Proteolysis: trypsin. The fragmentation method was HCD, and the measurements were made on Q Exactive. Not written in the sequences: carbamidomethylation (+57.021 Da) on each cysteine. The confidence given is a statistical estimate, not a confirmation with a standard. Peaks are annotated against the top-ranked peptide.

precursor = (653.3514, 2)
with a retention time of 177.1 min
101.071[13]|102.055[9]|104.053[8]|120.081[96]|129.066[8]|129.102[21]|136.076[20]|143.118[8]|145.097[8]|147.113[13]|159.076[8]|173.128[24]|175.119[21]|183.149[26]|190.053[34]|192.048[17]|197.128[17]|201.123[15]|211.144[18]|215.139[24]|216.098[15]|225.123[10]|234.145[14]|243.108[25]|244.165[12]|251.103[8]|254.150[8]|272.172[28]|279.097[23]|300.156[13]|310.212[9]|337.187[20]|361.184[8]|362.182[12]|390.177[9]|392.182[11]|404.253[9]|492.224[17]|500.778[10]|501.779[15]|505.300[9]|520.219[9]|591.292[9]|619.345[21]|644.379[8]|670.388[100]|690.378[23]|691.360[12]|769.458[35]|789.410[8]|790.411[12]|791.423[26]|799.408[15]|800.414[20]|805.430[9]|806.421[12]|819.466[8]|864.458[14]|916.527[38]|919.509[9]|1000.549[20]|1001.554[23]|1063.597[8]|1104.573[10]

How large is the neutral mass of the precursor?
Multiplying (m/z − 1.00728) by 2 gives a neutral mass of 1304.688 Da.

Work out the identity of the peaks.
y1 +R 175.119
y3 +GE 361.184
y6 +PLV 670.388
y7 +V 769.458
y8 +F 916.527
y9 +F 1063.597
b2 +AG 129.066
b3 +N 243.108
b4 +F 390.177
b5-NH3 520.219
a2 101.071
a4 362.182
VPL internal 310.212
imm. E 102.055
imm. F 120.081

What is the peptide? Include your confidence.
AGNFFVPLVGER
ID confidence: 99%